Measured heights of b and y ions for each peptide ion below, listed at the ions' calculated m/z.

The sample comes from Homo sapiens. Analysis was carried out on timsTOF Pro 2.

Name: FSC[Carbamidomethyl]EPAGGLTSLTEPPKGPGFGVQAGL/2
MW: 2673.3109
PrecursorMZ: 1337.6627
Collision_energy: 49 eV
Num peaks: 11
388.219 71 y4
692.271 18 b6
749.292 48 b7
845.452 46 y9
919.398 18 b9
1220.562 18 b12
1224.674 45 y13
1321.609 100 b13
1450.652 20 b14
1454.764 18 y15
1567.848 45 y16

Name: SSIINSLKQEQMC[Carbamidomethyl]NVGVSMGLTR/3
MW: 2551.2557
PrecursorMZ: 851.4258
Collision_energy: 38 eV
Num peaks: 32
276.167 48 y2
288.155 59 b3
401.239 49 b4
446.272 25 y4
460.255 60 y9^2
486.280 52 b9^2
577.313 60 y5
602.314 99 b6
614.830 58 b11^2
664.345 100 y6
680.350 12 b12^2
715.398 67 b7
763.413 58 y7
820.435 95 y8
843.493 27 b8
866.921 78 b15^2
895.432 63 b16^2
919.440 12 y16^2
919.503 39 y9
971.552 28 b9
975.982 12 y17^2
1033.546 12 y10
1076.519 27 y19^2
1082.513 12 b20^2
1100.595 51 b10
1133.061 60 y20^2
1189.579 14 b22^2
1193.577 35 y11
1228.653 39 b11
1324.617 28 y12
1359.694 25 b12
1581.718 43 y14

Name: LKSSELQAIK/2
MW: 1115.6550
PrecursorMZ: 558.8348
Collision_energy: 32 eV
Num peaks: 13
242.186 15 b2
260.197 27 y2
329.218 86 b3
331.234 57 y3
459.293 18 y4
545.293 30 b5
572.377 30 y5
658.377 19 b6
701.419 16 y6
788.451 31 y7
857.473 30 b8
875.483 100 y8
1003.578 73 y9

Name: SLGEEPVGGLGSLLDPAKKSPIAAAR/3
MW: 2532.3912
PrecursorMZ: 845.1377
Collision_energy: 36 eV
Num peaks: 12
258.145 48 b3
387.187 100 b4
516.230 15 b5
598.367 29 y6
612.857 45 y12^2
797.967 60 y16^2
813.494 44 y8
911.531 15 y19^2
1009.591 85 y21^2
1074.113 13 y22^2
1109.679 25 y11
1138.634 26 y23^2

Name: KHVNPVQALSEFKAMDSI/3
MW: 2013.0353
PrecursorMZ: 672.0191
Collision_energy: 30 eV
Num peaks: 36
266.161 27 b2
288.666 60 b5^2
338.200 29 b6^2
365.230 38 b3
402.230 46 b7^2
437.748 89 b8^2
465.201 26 y4
479.272 82 b4
494.290 73 b9^2
536.238 100 y5
537.806 47 b10^2
570.784 13 y10^2
576.325 11 b5
602.328 26 b11^2
664.333 52 y6
670.332 72 y12^2
675.394 54 b6
675.862 28 b12^2
719.866 12 y13^2
739.909 27 b13^2
768.392 13 y14^2
775.428 11 b14^2
803.452 12 b7
811.402 60 y7
840.948 30 b15^2
874.489 58 b8
898.462 53 b16^2
940.444 11 y8
941.978 56 b17^2
943.477 68 y17^2
987.573 86 b9
1027.476 13 y9
1140.561 42 y10
1211.598 12 y11
1339.656 13 y12
1350.716 11 b12

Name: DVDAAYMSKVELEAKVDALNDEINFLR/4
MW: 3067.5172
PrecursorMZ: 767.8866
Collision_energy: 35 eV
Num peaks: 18
330.130 13 b3
401.167 61 b4
435.271 37 y3
472.204 15 b5
510.759 65 y8^2
549.314 100 y4
635.267 57 b6
662.398 35 y5
791.441 33 y6
809.433 17 y14^2
873.955 64 y15^2
906.468 13 y7
995.018 73 y17^2
1020.511 87 y8
1082.036 100 b20^2
1139.549 47 b21^2
1152.116 63 y20^2
1322.630 17 b12

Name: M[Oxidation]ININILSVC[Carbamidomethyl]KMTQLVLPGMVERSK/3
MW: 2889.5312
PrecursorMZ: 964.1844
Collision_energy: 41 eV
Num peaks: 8
375.170 26 b3
488.254 100 b4
558.316 21 y10^2
1032.044 31 y18^2
1174.596 8 b10
1186.632 40 b21^2
1202.150 37 y21^2
1258.692 8 y22^2

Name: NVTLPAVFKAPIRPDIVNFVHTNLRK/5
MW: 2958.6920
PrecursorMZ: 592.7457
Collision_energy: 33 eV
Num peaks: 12
521.308 55 b10^2
530.341 41 y4
596.340 63 b6
626.377 77 b12^2
631.389 74 y5
768.448 82 y6
867.516 47 y7
960.052 37 y16^2
995.571 53 y17^2
1059.618 100 y18^2
1096.633 55 b20^2
1128.627 33 y9

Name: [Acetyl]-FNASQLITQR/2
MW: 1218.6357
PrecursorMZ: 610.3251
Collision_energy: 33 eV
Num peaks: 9
303.178 17 y2
375.166 40 b3
404.225 67 y3
517.309 98 y4
630.393 37 y5
758.452 52 y6
845.484 100 y7
916.521 33 y8
1030.564 21 y9

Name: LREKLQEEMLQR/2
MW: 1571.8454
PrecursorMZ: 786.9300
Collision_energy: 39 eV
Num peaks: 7
527.330 84 b4
547.302 31 y4
676.345 100 y5
805.387 14 y6
897.515 93 b7
1046.530 31 y8
1398.741 34 b11

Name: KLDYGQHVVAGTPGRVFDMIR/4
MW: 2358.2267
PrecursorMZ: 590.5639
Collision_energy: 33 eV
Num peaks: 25
288.203 31 y2
353.182 61 b6^2
419.243 100 y3
421.711 48 b7^2
471.246 23 b8^2
497.269 32 y8^2
520.277 10 b4
534.270 77 y4
545.795 41 y9^2
577.298 9 b5
596.319 23 y10^2
624.830 66 y11^2
635.333 20 b12^2
660.348 43 y12^2
681.339 60 y5
705.357 65 b6
709.882 52 y13^2
759.417 49 y14^2
780.407 26 y6
827.946 84 y15^2
842.416 40 b7
920.486 20 y17^2
941.484 10 b8
1040.552 39 b9
1111.589 33 b10

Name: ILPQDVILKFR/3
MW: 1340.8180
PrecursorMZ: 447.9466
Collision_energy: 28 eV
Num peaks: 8
322.187 65 y2
450.282 46 y3
558.332 65 y9^2
563.366 100 y4
676.450 54 y5
775.519 64 y6
890.546 32 y7
1018.604 14 y8

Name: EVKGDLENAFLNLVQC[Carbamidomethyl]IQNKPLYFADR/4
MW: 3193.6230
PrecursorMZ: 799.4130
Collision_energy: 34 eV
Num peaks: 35
361.183 68 y3
414.235 19 b4
443.219 86 b8^2
478.738 46 b9^2
505.277 41 y8^2
508.251 29 y4
529.262 41 b5
552.272 9 b10^2
562.298 34 y9^2
608.814 20 b11^2
626.328 21 y10^2
642.346 20 b6
665.836 13 b12^2
671.315 20 y5
682.870 11 y11^2
722.378 23 b13^2
762.885 23 y12^2
771.388 21 b7
826.914 28 y13^2
876.448 51 y14^2
881.452 41 y7
885.431 43 b8
932.991 100 y15^2
956.468 54 b9
990.012 64 y16^2
1009.547 21 y8
1046.554 55 y17^2
1103.537 37 b10
1120.088 40 y18^2
1123.589 50 y9
1157.597 13 b20^2
1251.648 35 y10
1330.664 10 b12
1364.732 19 y11
1443.748 9 b13